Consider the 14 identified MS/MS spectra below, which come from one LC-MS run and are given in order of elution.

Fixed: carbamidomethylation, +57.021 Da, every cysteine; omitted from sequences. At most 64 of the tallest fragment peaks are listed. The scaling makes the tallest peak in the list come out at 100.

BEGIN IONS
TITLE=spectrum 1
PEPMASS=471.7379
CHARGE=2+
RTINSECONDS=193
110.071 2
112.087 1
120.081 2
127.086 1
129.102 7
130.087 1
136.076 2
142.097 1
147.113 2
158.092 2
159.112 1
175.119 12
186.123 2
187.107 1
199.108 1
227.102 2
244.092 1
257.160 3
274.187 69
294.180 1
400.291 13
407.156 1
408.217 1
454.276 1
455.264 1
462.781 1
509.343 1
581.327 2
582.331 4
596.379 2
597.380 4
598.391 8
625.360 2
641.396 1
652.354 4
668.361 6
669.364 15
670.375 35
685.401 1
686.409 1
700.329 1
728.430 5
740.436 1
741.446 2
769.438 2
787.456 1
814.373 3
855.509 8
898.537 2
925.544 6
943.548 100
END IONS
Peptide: KNEYNFK
Certainty: 90%
Precursor error: +0.6 ppm
Labelled peaks: 147.113 is y1, 294.180 is y2, 408.217 is y3, 700.329 is y5, 814.373 is y6, 129.102 is y1-H2O, 130.087 is y1-NH3, 120.081 is imm F, 136.076 is imm Y

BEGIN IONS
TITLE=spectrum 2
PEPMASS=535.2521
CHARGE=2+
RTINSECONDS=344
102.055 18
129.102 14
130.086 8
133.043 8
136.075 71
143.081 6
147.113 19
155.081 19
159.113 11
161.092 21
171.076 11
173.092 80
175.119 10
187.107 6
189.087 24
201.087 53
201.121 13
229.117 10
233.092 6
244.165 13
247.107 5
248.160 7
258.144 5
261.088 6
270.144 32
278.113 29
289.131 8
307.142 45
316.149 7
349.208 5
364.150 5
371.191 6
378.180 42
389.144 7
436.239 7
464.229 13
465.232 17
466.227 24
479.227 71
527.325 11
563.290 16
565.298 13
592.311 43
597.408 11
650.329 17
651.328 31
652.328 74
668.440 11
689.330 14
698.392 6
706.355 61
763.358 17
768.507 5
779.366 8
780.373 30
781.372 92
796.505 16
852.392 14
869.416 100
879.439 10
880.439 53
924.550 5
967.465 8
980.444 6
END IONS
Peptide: AEYNLTACK
Certainty: 99%
Precursor error: -1.3 ppm
Labelled peaks: 147.113 is y1, 307.142 is y2, 378.180 is y3, 479.227 is y4, 592.311 is y5, 706.355 is y6, 869.416 is y7, 201.087 is b2, 364.150 is b3, 763.358 is b7, 129.102 is y1-H2O, 130.086 is y1-NH3, 289.131 is y2-H2O, 689.330 is y6-NH3, 852.392 is y7-NH3, 980.444 is y8-H2O, 173.092 is a2, 278.113 is int YN, 102.055 is imm E, 133.043 is imm C(cam), 136.075 is imm Y

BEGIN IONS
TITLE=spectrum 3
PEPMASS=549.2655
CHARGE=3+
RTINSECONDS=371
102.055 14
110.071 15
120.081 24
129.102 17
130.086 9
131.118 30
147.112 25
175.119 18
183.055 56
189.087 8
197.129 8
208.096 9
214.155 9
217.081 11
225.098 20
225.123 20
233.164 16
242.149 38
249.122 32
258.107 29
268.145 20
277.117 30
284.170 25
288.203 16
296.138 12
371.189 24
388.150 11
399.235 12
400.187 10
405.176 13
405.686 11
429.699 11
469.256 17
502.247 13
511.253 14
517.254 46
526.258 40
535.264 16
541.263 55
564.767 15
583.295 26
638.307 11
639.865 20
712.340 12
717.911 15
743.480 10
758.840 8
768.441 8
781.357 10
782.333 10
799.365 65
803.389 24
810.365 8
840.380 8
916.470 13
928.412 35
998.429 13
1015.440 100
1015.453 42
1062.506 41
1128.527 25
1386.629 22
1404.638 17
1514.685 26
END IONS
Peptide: IQEFLSESENGQHK
Certainty: 99%
Precursor error: +0.2 ppm
Labelled peaks: 147.112 is y1, 284.170 is y2, 469.256 is y4, 583.295 is y5, 712.340 is y6, 799.365 is y7, 400.187 is y7^2, 928.412 is y8, 1015.440 is y9, 1128.527 is y10, 564.767 is y10^2, 638.307 is y11^2, 1404.638 is y12, 242.149 is b2, 371.189 is b3, 129.102 is y1-H2O, 130.086 is y1-NH3, 781.357 is y7-H2O, 782.333 is y7-NH3, 1386.629 is y12-H2O, 1514.685 is y13-H2O, 225.123 is b2-NH3, 214.155 is a2, 189.087 is int SE-CO, 217.081 is int SE, 249.122 is int EF-CO, 258.107 is int QE, 277.117 is int EF, 405.176 is int QEF, 102.055 is imm E, 110.071 is imm H, 120.081 is imm F

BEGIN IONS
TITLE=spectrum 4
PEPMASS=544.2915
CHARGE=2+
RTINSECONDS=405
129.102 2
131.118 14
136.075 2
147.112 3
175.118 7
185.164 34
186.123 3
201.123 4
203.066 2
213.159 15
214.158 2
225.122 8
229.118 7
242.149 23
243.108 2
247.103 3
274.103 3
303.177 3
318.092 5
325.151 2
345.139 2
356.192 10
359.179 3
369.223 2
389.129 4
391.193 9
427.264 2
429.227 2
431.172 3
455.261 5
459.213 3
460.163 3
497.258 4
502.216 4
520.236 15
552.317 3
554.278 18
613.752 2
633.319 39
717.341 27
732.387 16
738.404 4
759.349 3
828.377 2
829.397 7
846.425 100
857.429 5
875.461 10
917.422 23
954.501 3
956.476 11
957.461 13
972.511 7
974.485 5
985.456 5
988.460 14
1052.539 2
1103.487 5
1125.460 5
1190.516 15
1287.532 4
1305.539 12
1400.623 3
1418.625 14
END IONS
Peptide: LQNVLESER
Certainty: 99%
Precursor error: +1.4 ppm
Labelled peaks: 175.118 is y1, 391.193 is y3, 520.236 is y4, 633.319 is y5, 732.387 is y6, 846.425 is y7, 974.485 is y8, 242.149 is b2, 356.192 is b3, 455.261 is b4, 829.397 is y7-NH3, 956.476 is y8-H2O, 957.461 is y8-NH3, 225.122 is b2-NH3, 214.158 is a2, 427.264 is a4, 243.108 is int QN
Probable second peptide in the scan: IVLDSDAAEYGGHQR, 3+, precursor 544.27. Ions: 213.159 is b2, 303.177 is y2, 497.258 is y4, 554.278 is y5, 717.341 is y6, 917.422 is y8, 988.460 is y9, 1103.487 is y10, 1190.516 is y11, 1305.539 is y12, 1418.625 is y13

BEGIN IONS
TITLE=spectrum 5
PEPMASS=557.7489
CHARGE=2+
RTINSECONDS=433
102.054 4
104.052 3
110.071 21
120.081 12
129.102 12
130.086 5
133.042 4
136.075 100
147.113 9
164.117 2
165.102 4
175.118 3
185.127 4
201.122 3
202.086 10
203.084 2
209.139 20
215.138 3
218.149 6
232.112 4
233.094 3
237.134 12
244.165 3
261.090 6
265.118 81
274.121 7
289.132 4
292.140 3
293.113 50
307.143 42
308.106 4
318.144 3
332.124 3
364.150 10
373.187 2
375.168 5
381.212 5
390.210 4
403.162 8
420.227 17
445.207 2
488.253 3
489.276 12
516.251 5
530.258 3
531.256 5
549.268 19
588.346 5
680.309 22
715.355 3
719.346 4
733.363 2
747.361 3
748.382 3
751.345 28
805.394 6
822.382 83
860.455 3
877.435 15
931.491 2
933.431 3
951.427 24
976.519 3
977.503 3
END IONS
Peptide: YEAAMELCK
Certainty: 99%
Precursor error: -0.2 ppm
Labelled peaks: 147.113 is y1, 307.143 is y2, 420.227 is y3, 549.268 is y4, 680.309 is y5, 751.345 is y6, 822.382 is y7, 951.427 is y8, 293.113 is b2, 364.150 is b3, 129.102 is y1-H2O, 130.086 is y1-NH3, 289.132 is y2-H2O, 531.256 is y4-H2O, 265.118 is a2, 203.084 is int AM, 233.094 is int ME-CO, 261.090 is int ME, 274.121 is int LC, 332.124 is int AME, 403.162 is int ELC, 102.054 is imm E, 104.052 is imm M, 133.042 is imm C(cam), 136.075 is imm Y

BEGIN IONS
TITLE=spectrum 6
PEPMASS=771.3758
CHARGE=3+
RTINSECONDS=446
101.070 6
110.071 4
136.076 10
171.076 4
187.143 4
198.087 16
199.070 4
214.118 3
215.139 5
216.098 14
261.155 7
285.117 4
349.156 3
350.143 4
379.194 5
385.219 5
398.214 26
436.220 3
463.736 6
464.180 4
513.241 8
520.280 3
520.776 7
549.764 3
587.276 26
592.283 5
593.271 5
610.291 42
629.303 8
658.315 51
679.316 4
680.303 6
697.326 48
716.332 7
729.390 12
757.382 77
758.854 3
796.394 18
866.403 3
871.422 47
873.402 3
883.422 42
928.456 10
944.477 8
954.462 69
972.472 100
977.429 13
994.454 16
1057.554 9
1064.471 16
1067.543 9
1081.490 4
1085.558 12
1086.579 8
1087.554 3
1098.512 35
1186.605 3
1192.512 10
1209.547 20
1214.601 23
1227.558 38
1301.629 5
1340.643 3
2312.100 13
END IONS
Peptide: RLDSDAVNTIESQSVSPDHNK
Certainty: 99%
Precursor error: +0.7 ppm
Labelled peaks: 261.155 is y2, 398.214 is y3, 513.241 is y4, 610.291 is y5, 697.326 is y6, 796.394 is y7, 883.422 is y8, 1098.512 is y10, 549.764 is y10^2, 1227.558 is y11, 1340.643 is y12, 385.219 is b3, 587.276 is b5, 658.315 is b6, 757.382 is b7, 379.194 is b7^2, 871.422 is b8, 436.220 is b8^2, 972.472 is b9, 1085.558 is b10, 1214.601 is b11, 1301.629 is b12, 592.283 is y5-H2O, 593.271 is y5-NH3, 679.316 is y6-H2O, 680.303 is y6-NH3, 866.403 is y8-NH3, 994.454 is y9-NH3, 1081.490 is y10-NH3, 1209.547 is y11-H2O, 954.462 is b9-H2O, 1067.543 is b10-H2O, 729.390 is a7, 944.477 is a9, 1186.605 is a11, 2312.100 is precursor, 187.143 is int TI-CO, 198.087 is int NT-H2O, 214.118 is int VN, 215.139 is int TI, 216.098 is int NT, 350.143 is int PDH, 101.070 is imm Q, 110.071 is imm H

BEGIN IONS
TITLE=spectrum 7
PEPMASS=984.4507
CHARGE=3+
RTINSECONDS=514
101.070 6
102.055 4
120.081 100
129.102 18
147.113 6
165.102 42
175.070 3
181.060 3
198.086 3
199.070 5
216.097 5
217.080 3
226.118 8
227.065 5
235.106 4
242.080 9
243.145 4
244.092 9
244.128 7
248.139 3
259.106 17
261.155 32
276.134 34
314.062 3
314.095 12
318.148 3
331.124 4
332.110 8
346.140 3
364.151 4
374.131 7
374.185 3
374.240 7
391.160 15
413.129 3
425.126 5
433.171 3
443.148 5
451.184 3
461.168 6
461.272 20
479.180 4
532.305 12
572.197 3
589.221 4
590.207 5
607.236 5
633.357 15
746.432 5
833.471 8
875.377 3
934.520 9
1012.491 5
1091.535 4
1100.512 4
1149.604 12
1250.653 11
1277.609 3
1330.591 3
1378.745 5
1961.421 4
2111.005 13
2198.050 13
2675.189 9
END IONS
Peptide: FQDSEFSSSQGEDEKTSQTSLTASINK
Certainty: 99%
Precursor error: -0.4 ppm
Labelled peaks: 147.113 is y1, 261.155 is y2, 374.240 is y3, 461.272 is y4, 532.305 is y5, 633.357 is y6, 746.432 is y7, 833.471 is y8, 934.520 is y9, 1149.604 is y11, 1250.653 is y12, 1378.745 is y13, 1012.491 is y19^2, 2111.005 is y20, 2198.050 is y21, 276.134 is b2, 391.160 is b3, 607.236 is b5, 129.102 is y1-H2O, 243.145 is y2-H2O, 244.128 is y2-NH3, 259.106 is b2-NH3, 374.131 is b3-NH3, 461.168 is b4-NH3, 589.221 is b5-H2O, 590.207 is b5-NH3, 248.139 is a2, 175.070 is int SS, 198.086 is int SQ-H2O, 199.070 is int SE-H2O, 216.097 is int SQ, 217.080 is int SE, 235.106 is int FS, 244.092 is int QD, 314.095 is int DSE-H2O, 331.124 is int QDS, 332.110 is int DSE, 346.140 is int SEF-H2O, 364.151 is int SEF, 451.184 is int SEFS, 479.180 is int DSEF, 101.070 is imm Q, 102.055 is imm E, 120.081 is imm F

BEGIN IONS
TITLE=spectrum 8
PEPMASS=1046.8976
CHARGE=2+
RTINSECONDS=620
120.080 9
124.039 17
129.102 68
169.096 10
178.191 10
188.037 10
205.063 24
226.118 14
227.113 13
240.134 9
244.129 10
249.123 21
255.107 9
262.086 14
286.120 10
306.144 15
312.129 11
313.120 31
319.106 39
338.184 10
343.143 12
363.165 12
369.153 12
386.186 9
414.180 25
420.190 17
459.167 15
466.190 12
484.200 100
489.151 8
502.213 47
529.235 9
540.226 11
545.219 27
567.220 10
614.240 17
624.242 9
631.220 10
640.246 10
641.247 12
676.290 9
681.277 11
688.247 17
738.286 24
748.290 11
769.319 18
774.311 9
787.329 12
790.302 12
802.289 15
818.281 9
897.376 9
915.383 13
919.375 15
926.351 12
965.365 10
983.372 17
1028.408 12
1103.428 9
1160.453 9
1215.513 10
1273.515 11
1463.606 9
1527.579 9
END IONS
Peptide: EEKDPGMGAMGGMGGGM[Oxidation]GGGM[Oxidation]F
Certainty: 90%
Precursor error: -1.0 ppm
Labelled peaks: 313.120 is y2, 631.220 is y6, 688.247 is y7, 802.289 is y9, 502.213 is b4, 787.329 is b7, 915.383 is b9, 1103.428 is b11, 1160.453 is b12, 249.123 is y2-CH4SO, 306.144 is y3-CH4SO, 363.165 is y4-CH4SO, 420.190 is y5-CH4SO, 567.220 is y6-CH4SO, 624.242 is y7-CH4SO, 738.286 is y9-CH4SO, 926.351 is y11-CH4SO, 983.372 is y12-CH4SO, 1527.579 is y18-CH4SO, 484.200 is b4-H2O, 769.319 is b7-H2O, 897.376 is b9-H2O, 1028.408 is b10-H2O, 1273.515 is b13-H2O, 262.086 is int GGM[Oxidation], 286.120 is int PGM, 319.106 is int GGGM[Oxidation], 343.143 is int PGMG, 414.180 is int PGMGA, 545.219 is int PGMGAM, 120.080 is imm F

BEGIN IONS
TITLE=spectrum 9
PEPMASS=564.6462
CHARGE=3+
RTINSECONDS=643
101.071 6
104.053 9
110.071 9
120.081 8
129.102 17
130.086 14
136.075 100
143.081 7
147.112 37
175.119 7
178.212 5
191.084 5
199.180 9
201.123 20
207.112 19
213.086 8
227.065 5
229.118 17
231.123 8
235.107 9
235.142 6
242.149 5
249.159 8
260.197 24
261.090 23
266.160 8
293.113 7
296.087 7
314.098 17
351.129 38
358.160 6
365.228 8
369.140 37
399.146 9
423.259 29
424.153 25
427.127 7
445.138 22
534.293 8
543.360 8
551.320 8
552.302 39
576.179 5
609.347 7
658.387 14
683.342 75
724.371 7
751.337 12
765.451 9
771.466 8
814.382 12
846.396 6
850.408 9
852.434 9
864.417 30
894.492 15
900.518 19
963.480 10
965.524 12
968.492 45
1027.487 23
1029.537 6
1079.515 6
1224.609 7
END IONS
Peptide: ILQLAGQPFDHSPIR
Certainty: 90%
Precursor error: +0.8 ppm
Labelled peaks: 175.119 is y1, 609.347 is y5, 724.371 is y6, 968.492 is y8, 1224.609 is y11, 1079.515 is y9-NH3, 199.180 is a2, 101.071 is imm Q, 110.071 is imm H, 120.081 is imm F
Probable second peptide in the scan: VEEIDAAILR, 2+, precursor 564.82. Ions: 229.118 is b2, 358.160 is b3, 543.360 is y5, 658.387 is y6, 771.466 is y7, 900.518 is y8

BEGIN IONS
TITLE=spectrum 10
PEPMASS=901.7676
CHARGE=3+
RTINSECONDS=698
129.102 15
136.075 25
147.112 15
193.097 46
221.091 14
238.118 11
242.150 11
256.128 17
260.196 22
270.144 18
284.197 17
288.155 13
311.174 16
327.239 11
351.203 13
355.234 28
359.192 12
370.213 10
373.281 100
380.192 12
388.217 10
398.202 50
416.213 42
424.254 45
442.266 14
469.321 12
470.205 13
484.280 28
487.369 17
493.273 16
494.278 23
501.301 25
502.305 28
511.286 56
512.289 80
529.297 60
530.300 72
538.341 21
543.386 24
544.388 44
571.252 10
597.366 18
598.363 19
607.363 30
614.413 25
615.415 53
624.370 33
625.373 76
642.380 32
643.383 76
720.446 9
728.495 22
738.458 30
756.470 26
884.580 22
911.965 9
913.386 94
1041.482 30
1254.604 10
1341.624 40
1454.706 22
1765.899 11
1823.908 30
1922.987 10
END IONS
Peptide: GYENGNFVGPTIISNVKPNMTCYK
Certainty: 90%
Precursor error: -0.8 ppm
Labelled peaks: 147.112 is y1, 470.205 is y3, 571.252 is y4, 913.386 is y7, 1041.482 is y8, 1254.604 is y10, 1341.624 is y11, 1454.706 is y12, 1765.899 is y15, 911.965 is y16^2, 221.091 is b2, 129.102 is y1-H2O, 193.097 is a2, 136.075 is imm Y

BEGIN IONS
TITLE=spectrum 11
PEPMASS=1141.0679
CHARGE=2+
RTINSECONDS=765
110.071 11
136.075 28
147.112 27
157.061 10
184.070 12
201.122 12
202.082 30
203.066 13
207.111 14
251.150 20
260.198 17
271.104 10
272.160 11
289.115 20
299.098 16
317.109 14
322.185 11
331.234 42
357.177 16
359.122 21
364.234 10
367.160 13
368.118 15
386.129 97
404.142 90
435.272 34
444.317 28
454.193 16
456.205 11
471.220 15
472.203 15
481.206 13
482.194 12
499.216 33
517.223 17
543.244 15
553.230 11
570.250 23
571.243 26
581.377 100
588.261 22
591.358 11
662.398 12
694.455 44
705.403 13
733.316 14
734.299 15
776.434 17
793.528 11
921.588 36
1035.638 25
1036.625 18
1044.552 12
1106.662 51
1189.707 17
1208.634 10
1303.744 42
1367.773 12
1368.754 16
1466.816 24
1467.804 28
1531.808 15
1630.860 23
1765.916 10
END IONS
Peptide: DSNSLAYYNM[Oxidation]ANGAVIHLALK
Certainty: 99%
Precursor error: +0.2 ppm
Labelled peaks: 147.112 is y1, 260.198 is y2, 331.234 is y3, 444.317 is y4, 581.377 is y5, 694.455 is y6, 793.528 is y7, 921.588 is y9, 1035.638 is y10, 1106.662 is y11, 203.066 is b2, 317.109 is b3, 404.142 is b4, 517.223 is b5, 588.261 is b6, 1189.707 is y12-CH4SO, 1303.744 is y13-CH4SO, 1466.816 is y14-CH4SO, 299.098 is b3-H2O, 386.129 is b4-H2O, 499.216 is b5-H2O, 570.250 is b6-H2O, 571.243 is b6-NH3, 733.316 is b7-H2O, 734.299 is b7-NH3, 289.115 is a3, 184.070 is int SN-H2O, 201.122 is int SL, 202.082 is int SN, 251.150 is int IH, 272.160 is int SLA, 322.185 is int HLA, 364.234 is int IHL, 435.272 is int IHLA, 110.071 is imm H, 136.075 is imm Y

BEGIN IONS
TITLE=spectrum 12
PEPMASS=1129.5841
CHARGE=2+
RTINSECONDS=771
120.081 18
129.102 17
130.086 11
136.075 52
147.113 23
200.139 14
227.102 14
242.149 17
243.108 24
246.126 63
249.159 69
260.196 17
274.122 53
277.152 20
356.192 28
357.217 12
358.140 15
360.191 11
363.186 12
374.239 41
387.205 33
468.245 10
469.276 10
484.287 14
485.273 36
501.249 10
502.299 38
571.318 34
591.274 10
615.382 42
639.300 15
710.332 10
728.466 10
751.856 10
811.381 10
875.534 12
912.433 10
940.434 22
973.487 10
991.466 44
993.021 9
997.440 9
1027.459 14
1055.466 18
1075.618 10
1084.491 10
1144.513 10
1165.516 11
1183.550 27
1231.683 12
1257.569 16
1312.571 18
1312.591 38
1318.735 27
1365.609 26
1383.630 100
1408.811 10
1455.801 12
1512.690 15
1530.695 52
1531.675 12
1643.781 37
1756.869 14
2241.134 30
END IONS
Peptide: CLLNTSNHSGVEAFIIQNIK
Certainty: 99%
Precursor error: +0.5 ppm
Labelled peaks: 147.113 is y1, 260.196 is y2, 374.239 is y3, 502.299 is y4, 615.382 is y5, 728.466 is y6, 875.534 is y7, 1075.618 is y9, 1318.735 is y12, 1455.801 is y13, 993.021 is y18^2, 274.122 is b2, 387.205 is b3, 501.249 is b4, 940.434 is b8, 1027.459 is b9, 1084.491 is b10, 1183.550 is b11, 1312.591 is b12, 1383.630 is b13, 1530.695 is b14, 1643.781 is b15, 1756.869 is b16, 129.102 is y1-H2O, 130.086 is y1-NH3, 357.217 is y3-NH3, 484.287 is y4-H2O, 485.273 is y4-NH3, 1365.609 is b13-H2O, 1512.690 is b14-H2O, 991.466 is b18-NH3^2, 246.126 is a2, 912.433 is a8, 242.149 is int IQ, 243.108 is int QN, 356.192 is int IQN, 469.276 is int IIQN, 120.081 is imm F
Probable second peptide in the scan: YITEPEMVFEEHEVNEDIQPM[Oxidation]TAFESEK, 3+, precursor 1129.84. Ions: 277.152 is b2, 363.186 is y3, 639.300 is y5, 710.332 is y6, 811.381 is y7, 1055.466 is y9

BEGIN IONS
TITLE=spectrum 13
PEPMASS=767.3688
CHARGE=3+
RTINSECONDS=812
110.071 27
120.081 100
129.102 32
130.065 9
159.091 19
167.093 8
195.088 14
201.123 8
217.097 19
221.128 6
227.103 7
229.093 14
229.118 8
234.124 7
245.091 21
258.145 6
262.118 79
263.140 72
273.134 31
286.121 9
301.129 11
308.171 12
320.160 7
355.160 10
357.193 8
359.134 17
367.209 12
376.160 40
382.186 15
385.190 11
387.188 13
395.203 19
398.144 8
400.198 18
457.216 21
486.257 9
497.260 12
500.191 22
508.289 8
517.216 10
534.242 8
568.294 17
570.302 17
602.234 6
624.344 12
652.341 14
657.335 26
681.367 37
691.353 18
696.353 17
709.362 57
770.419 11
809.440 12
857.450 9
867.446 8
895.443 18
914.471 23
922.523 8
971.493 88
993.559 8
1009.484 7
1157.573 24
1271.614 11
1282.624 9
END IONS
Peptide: FSPEQVACVCEALLQAGHAGR
Certainty: 90%
Precursor error: +0.3 ppm
Labelled peaks: 497.260 is y5, 568.294 is y6, 696.353 is y7, 809.440 is y8, 922.523 is y9, 993.559 is y10, 1282.624 is y12, 691.353 is y13^2, 217.097 is b2-H2O, 110.071 is imm H, 120.081 is imm F

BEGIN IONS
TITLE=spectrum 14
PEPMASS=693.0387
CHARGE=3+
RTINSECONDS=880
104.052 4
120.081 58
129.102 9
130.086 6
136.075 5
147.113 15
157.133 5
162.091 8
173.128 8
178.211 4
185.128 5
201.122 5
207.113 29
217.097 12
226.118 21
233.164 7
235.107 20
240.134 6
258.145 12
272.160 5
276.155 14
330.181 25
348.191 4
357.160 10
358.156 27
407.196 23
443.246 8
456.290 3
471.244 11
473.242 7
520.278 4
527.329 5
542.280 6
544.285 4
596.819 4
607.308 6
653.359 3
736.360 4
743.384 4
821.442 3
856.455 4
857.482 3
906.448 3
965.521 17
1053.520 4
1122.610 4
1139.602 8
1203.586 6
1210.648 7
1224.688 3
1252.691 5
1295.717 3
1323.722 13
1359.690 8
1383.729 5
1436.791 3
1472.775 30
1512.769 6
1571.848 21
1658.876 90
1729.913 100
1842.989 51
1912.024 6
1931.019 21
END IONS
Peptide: FSLASVLRPLQEESIMEK
Certainty: 99%
Precursor error: +0.8 ppm
Labelled peaks: 147.113 is y1, 276.155 is y2, 407.196 is y3, 520.278 is y4, 607.308 is y5, 1203.586 is y10, 1359.690 is y11, 1472.775 is y12, 1571.848 is y13, 1658.876 is y14, 1729.913 is y15, 1842.989 is y16, 965.521 is y17^2, 235.107 is b2, 348.191 is b3, 129.102 is y1-H2O, 130.086 is y1-NH3, 258.145 is y2-H2O, 856.455 is y15-H2O^2, 1912.024 is y17-H2O, 217.097 is b2-H2O, 330.181 is b3-H2O, 857.482 is b8-NH3, 207.113 is a2, 157.133 is int LA-CO, 173.128 is int SL-CO, 185.128 is int LA, 201.122 is int SL, 272.160 is int SLA, 456.290 is int SVLR, 104.052 is imm M, 120.081 is imm F

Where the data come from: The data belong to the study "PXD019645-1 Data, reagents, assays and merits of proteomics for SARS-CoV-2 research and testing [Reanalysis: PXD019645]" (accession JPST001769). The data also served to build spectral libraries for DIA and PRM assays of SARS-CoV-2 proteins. Protease for the digest: trypsin. Acquired on Orbitrap Fusion Lumos.